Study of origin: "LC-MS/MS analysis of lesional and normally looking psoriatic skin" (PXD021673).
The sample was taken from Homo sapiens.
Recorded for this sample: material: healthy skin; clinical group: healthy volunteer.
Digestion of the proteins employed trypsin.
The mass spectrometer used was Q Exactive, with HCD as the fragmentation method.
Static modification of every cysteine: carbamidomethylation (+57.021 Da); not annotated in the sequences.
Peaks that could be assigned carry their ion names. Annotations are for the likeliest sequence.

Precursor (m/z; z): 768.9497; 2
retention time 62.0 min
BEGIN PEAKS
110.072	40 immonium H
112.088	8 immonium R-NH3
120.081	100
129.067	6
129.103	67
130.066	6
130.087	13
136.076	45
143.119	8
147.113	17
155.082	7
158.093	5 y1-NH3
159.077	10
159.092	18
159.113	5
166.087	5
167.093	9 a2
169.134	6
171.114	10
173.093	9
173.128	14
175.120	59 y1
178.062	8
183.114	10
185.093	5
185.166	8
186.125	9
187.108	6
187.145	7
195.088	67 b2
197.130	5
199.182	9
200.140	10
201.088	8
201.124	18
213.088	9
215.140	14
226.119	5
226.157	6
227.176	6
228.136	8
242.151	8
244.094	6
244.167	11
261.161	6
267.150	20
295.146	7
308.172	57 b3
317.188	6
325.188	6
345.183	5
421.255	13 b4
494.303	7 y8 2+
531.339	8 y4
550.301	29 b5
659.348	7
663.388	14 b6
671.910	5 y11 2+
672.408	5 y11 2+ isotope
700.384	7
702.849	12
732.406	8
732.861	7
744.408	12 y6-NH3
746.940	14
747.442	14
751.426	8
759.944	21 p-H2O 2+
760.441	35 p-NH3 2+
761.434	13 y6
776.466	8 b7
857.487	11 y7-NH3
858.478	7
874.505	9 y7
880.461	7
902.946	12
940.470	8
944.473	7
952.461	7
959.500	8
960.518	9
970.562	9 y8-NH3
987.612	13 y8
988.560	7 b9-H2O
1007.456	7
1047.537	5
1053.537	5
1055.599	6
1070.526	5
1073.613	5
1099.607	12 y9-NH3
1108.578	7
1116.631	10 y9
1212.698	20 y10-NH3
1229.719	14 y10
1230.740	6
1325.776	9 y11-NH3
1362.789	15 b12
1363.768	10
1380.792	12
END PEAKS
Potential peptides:
* GHILELLTEVTRR (99%)
Modified residues: none; Precursor mass error: +4.2 ppm; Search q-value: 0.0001; Protein match: Caspase-14 (CASP14, P31944); Position in protein: 200-212; Protein's organism: Homo sapiens; Neutral mass: 1535.885 Da